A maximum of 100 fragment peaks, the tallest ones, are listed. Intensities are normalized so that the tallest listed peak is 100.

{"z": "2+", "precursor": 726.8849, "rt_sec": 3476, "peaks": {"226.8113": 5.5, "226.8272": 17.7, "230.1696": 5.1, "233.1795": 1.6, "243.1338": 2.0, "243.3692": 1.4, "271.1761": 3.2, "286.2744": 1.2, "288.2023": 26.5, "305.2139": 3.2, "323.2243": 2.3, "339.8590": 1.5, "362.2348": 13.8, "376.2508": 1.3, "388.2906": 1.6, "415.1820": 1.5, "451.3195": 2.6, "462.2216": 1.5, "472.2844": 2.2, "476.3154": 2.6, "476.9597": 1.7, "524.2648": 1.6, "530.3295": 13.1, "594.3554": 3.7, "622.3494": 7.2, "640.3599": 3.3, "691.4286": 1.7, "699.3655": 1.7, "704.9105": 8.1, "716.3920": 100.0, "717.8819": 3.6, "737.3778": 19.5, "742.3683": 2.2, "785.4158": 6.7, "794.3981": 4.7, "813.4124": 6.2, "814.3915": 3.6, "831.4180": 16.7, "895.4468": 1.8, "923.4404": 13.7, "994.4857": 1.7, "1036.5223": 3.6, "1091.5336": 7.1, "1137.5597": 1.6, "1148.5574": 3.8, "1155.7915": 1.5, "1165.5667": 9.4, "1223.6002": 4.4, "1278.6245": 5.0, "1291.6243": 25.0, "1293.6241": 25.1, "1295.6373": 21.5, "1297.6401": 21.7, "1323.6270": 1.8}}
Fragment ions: 288.2023 (y2 +LR); 530.3295 (y4 +LE); 716.3920 (y6 +GE); 831.4180 (y7 +N[+0.9840]); 994.4857 (y8 +Y); 1091.5336 (y9 +P); 362.2348 (b1 +[+304.2071]-G); 622.3494 (b3 +PY); 737.3778 (b4 +N[+0.9840]); 794.3981 (b5 +G); 923.4404 (b6 +E); 1036.5223 (b7 +L); 1165.5667 (b8 +E); 271.1761 (y2-NH3); 699.3655 (y6-NH3); 813.4124 (y7-H2O); 814.3915 (y7-NH3); 594.3554 (a3); 895.4468 (a6); 717.8819 (p-H2O++); 243.1338 (internal EL); 415.1820 (internal N[+0.9840]GEL); 305.2139 (intact tag)
Candidates:
  [+304.2071]-GPYN[+0.9840]GELELR - 99%
Modifications: a TMTpro tag on the N-terminus and deamidation on N4
Backbone bonds with an ion: 8 of 9
From protein: Uncharacterized protein (Bd0086, Q6MRJ3)
Position in protein: 67-76
Neutral mass: 1451.755 Da

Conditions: Peptides were produced with trypsin as the protease. Instrument for these spectra: Orbitrap Fusion Lumos.